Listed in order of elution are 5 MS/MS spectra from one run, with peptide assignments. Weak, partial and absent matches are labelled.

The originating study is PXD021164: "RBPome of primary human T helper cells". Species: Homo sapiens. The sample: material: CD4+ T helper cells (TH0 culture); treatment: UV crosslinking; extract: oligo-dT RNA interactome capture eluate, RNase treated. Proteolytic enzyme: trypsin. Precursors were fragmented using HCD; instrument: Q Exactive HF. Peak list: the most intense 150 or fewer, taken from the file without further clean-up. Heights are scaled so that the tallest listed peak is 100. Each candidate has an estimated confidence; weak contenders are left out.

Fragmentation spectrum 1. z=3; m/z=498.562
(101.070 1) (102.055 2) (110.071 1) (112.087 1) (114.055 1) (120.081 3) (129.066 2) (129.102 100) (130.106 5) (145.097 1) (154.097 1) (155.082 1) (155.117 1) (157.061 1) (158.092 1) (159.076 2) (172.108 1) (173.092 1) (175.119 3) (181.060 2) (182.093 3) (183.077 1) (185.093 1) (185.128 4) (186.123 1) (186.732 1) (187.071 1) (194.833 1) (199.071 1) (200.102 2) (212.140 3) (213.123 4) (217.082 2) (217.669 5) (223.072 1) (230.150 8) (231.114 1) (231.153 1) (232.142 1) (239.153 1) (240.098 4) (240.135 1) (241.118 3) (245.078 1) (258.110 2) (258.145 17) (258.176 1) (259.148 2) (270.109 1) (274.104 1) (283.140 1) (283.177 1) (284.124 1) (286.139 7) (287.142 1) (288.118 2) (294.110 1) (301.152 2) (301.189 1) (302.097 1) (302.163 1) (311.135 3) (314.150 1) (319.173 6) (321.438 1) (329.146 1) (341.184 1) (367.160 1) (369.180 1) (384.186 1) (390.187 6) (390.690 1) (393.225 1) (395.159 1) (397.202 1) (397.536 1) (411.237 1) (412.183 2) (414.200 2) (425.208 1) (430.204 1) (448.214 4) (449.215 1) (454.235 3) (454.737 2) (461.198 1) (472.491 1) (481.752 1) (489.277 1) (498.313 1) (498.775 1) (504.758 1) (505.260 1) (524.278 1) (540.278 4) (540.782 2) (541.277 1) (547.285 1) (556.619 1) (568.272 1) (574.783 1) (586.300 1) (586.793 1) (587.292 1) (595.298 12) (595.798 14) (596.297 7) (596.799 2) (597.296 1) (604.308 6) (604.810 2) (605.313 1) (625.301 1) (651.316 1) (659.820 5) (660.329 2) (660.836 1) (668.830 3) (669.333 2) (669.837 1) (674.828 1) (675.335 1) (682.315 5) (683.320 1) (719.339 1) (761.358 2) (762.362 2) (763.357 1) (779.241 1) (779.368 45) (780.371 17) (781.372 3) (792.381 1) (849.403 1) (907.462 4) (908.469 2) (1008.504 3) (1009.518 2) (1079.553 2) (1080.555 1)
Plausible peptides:
#1 DETGELSSADE(+57.02)KR - outside chance, 20%
#2 DETGELSSAD(+57.02)EKR - outside chance, 15%
Too few site-determining ions to place the modification firmly.
Peak assignments, taking the likeliest candidate:
- y1, 175.12
- y3, 489.28
- y4, 604.31
- y7, 849.40
- y7^2, 425.21
- y8^2, 481.75
- y10^2, 574.78
- y11^2, 625.30
- b2, 245.08
- y1-NH3, 158.09
- y4-H2O, 586.30
- a2, 217.08
- E immonium, 102.06
- R-NH3 immonium, 112.09
- y4 iso1, 605.31

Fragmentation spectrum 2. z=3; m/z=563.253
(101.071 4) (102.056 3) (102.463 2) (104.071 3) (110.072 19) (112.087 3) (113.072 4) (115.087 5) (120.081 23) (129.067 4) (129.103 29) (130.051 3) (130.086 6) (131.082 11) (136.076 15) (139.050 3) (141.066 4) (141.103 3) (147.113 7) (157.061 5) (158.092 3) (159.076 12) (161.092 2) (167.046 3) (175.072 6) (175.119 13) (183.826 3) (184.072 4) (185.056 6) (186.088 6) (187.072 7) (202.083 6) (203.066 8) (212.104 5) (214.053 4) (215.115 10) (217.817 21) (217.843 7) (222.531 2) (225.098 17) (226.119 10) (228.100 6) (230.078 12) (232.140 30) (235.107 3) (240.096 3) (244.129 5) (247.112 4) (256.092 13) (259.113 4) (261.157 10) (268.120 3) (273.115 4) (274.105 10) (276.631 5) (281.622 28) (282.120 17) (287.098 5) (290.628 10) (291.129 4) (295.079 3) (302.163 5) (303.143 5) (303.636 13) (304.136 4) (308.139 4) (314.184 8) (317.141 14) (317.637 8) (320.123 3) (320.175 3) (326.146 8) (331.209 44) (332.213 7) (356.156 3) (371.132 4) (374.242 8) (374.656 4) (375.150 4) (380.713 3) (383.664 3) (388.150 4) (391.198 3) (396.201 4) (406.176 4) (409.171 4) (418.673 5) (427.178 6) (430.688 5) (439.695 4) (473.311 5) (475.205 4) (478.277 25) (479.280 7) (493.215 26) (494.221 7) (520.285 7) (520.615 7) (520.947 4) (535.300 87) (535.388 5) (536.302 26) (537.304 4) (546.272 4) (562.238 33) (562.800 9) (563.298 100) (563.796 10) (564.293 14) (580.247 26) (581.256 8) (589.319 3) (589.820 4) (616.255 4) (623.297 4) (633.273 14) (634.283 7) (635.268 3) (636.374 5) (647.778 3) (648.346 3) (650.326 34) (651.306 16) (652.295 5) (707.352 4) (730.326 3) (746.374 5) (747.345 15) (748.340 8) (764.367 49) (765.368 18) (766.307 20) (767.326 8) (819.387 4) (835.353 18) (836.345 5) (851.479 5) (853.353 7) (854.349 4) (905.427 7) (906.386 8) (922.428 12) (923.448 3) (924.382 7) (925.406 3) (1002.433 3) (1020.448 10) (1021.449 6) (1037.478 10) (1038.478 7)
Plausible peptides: no peptide assigned

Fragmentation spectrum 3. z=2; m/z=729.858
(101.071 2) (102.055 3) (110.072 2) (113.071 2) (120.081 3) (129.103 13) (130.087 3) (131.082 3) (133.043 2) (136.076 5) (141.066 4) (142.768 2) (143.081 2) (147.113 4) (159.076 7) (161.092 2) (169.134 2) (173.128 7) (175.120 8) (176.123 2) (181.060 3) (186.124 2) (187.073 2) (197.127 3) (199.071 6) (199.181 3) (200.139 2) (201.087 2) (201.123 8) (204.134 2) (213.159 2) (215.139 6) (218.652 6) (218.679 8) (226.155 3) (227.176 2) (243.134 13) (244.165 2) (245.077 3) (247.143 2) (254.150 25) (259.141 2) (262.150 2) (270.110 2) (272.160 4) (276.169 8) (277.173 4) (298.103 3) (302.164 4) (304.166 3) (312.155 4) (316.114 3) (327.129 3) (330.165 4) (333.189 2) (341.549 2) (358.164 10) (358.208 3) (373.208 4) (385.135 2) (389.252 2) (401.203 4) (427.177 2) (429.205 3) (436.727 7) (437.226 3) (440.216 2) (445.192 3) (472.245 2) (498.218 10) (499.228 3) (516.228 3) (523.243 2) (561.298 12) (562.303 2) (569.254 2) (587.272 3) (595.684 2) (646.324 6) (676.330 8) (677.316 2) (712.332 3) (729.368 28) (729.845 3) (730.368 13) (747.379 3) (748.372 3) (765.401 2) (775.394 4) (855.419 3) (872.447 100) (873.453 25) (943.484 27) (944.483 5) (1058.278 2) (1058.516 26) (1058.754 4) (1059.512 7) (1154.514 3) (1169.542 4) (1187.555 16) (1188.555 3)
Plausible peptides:
#1 ASLEDAPVDD(+57.02)LTR - favoured, 75%
Peak assignments:
- y1, 175.12
- y2, 276.17
- y3, 389.25
- y4, 561.30
- y5, 676.33
- y6, 775.39
- y7, 872.45
- y7^2, 436.73
- y8, 943.48
- y8^2, 472.25
- y9, 1058.52
- y10, 1187.56
- b2, 159.08
- b3, 272.16
- b4, 401.20
- b5, 516.23
- b6, 587.27
- y2-NH3, 259.14
- y7-NH3, 855.42
- y10-H2O, 1169.54
- b2-H2O, 141.07
- b3-H2O, 254.15
- b5-H2O, 498.22
- b6-H2O, 569.25
- a2, 131.08
- a3, 244.17
- a4, 373.21
- internal PV-CO, 169.13
- internal SL-CO, 173.13
- internal DA, 187.07
- internal PV, 197.13
- internal SL, 201.12
- internal LT, 215.14
- internal LE, 243.13
- internal ED, 245.08
- internal EDA-H2O, 298.10
- internal PVD, 312.16
- internal EDA, 316.11
- internal SLE, 330.17
- internal LED, 358.16
- internal SLED, 445.19
- E immonium, 102.06
- y1 iso1, 176.12
- y7^2 iso1, 437.23
- y4 iso1, 562.30
- y7 iso1, 873.45
- y8 iso1, 944.48
- y9 iso1, 1059.51
- y10 iso1, 1188.56

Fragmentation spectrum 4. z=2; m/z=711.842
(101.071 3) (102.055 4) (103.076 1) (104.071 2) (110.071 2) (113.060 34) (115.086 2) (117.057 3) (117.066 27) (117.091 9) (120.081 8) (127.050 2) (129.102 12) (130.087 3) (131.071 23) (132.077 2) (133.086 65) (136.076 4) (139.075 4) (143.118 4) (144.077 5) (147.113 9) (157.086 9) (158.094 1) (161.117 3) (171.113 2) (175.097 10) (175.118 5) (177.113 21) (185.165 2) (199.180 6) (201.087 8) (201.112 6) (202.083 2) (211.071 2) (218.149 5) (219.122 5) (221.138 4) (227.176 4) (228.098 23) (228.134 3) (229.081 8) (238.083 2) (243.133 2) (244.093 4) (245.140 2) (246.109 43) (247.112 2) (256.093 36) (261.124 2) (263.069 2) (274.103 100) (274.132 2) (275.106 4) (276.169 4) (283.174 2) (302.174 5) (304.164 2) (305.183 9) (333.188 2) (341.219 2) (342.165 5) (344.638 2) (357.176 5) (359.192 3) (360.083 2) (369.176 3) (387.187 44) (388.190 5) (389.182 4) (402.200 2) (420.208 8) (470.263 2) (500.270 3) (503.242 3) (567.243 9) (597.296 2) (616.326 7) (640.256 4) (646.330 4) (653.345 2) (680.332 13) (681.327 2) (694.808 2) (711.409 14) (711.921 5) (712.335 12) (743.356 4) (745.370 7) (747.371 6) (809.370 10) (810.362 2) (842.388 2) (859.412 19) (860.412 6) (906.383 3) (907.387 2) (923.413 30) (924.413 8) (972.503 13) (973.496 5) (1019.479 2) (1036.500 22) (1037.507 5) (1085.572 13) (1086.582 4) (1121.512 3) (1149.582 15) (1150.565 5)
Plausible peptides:
#1 (+57.02)-SELLNELM(+15.99)DSAK - uncertain, 60%
#2 SE(+57.02)LLNELM(+15.99)DSAK - outside chance, 10%
Too few site-determining ions to place the modification firmly.
Peak assignments, taking the likeliest candidate:
- y1, 147.11
- y2, 218.15
- y3, 305.18
- y4, 420.21
- y5, 567.24
- y6, 680.33
- y7, 809.37
- y8, 923.41
- y9, 1036.50
- y10, 1149.58
- b2, 274.10
- b3, 387.19
- b4, 500.27
- b6, 743.36
- y1-H2O, 129.10
- y1-NH3, 130.09
- y4-H2O, 402.20
- y5-CH4SO, 503.24
- y6-CH4SO, 616.33
- y7-CH4SO, 745.37
- y8-CH4SO, 859.41
- y8-NH3, 906.38
- y9-CH4SO, 972.50
- y9-NH3, 1019.48
- b2-H2O, 256.09
- b3-H2O, 369.18
- a1, 117.07
- a2, 246.11
- a3, 359.19
- internal LL-CO, 199.18
- internal LL, 227.18
- internal LN, 228.13
- internal EL, 243.13
- internal NE, 244.09
- internal LM(+15.99), 261.12
- internal M(+15.99)D, 263.07
- internal LLN, 341.22
- internal LNE, 357.18
- internal ELLN, 470.26
- E immonium, 102.06
- a2 iso1, 247.11
- b2 iso1, 275.11
- b3 iso1, 388.19
- y8-CH4SO iso1, 860.41
- y8-NH3 iso1, 907.39
- y8 iso1, 924.41
- y9 iso1, 1037.51

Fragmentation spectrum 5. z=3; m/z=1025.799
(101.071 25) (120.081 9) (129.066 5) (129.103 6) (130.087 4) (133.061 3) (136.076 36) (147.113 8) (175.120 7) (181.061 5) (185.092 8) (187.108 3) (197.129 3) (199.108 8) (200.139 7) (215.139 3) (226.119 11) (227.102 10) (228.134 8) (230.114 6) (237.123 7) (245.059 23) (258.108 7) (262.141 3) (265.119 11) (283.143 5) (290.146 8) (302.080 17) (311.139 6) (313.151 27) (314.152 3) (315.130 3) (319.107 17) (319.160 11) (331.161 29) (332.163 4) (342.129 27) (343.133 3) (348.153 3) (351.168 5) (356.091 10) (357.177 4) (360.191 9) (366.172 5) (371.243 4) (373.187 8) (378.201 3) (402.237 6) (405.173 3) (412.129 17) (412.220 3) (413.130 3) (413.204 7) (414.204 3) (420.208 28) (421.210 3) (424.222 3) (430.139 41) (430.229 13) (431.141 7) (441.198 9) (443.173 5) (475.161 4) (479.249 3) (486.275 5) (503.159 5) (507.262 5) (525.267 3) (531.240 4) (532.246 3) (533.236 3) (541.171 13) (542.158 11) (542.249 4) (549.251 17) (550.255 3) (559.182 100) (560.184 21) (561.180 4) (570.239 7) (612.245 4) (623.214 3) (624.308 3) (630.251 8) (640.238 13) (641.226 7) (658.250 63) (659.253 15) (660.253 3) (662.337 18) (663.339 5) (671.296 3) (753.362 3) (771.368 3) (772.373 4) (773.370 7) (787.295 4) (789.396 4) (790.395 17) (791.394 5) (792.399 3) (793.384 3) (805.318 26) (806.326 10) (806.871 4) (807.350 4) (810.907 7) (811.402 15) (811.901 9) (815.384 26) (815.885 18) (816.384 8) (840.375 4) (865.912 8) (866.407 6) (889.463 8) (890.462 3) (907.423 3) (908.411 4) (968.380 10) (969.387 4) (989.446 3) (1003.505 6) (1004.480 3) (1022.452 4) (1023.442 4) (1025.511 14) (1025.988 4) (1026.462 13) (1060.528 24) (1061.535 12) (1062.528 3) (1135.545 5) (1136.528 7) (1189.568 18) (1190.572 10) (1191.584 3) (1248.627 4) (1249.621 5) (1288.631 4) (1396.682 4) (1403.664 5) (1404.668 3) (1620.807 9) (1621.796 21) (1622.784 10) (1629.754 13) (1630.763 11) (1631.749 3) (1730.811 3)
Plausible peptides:
#1 M(+15.99)N(-17.03)GQEVFYLTYTPEDVEGNVQLETGDK - favoured, 65%
#2 M(+15.99)NGQ(-17.03)EVFYLTYTPEDVEGNVQLETGDK - outside chance, 5%
Too few site-determining ions to place the modification firmly.
Peak assignments, taking the likeliest candidate:
- y1, 147.11
- y2, 262.14
- y3, 319.16
- y4, 420.21
- y5, 549.25
- y6, 662.34
- y7, 790.40
- y8, 889.46
- y9, 1003.51
- y10, 1060.53
- y11, 1189.57
- y12, 1288.63
- y13, 1403.66
- y15, 1629.75
- y15^2, 815.38
- y16, 1730.81
- y16^2, 865.91
- b2, 245.06
- b3, 302.08
- b4, 430.14
- b5, 559.18
- b6, 658.25
- b7, 805.32
- b8, 968.38
- y1-H2O, 129.10
- y1-NH3, 130.09
- y5-H2O, 531.24
- y7-NH3, 773.37
- y15-NH3^2, 806.87
- b2-CH4SO, 181.06
- b4-H2O, 412.13
- b5-H2O, 541.17
- b5-NH3, 542.16
- b6-H2O, 640.24
- b6-NH3, 641.23
- a6, 630.25
- internal LT-H2O, 197.13
- internal TP, 199.11
- internal VQ-CO, 200.14
- internal LT, 215.14
- internal PE, 227.10
- internal VQ, 228.13
- internal QE-CO, 230.11
- internal TY-CO, 237.12
- internal QE, 258.11
- internal TY, 265.12
- internal FY-CO, 283.14
- internal FY, 311.14
- internal GQE, 315.13
- internal PED, 342.13
- internal QEV, 357.18
- internal YLT-H2O, 360.19
- internal YLT, 378.20
- internal FYL, 424.22
- internal PEDV, 441.20
- internal LTYT, 479.25
- internal FYLT, 525.27
- internal PEDVE, 570.24
- Q immonium, 101.07
- F immonium, 120.08
- Y immonium, 136.08
- internal PED iso1, 343.13
- b4-H2O iso1, 413.13
- y4 iso1, 421.21
- b4 iso1, 431.14
- y5 iso1, 550.26
- b5 iso1, 560.18
- b6 iso1, 659.25
- b6 iso2, 660.25
- y6 iso1, 663.34
- y7 iso1, 791.39
- y7 iso2, 792.40
- b7 iso1, 806.33
- y15^2 iso1, 815.89
- y15^2 iso2, 816.38
- y16^2 iso1, 866.41
- y8 iso1, 890.46
- b8 iso1, 969.39
- y10 iso1, 1061.54
- y11 iso1, 1190.57
- y11 iso2, 1191.58
- y13 iso1, 1404.67
- y15 iso1, 1630.76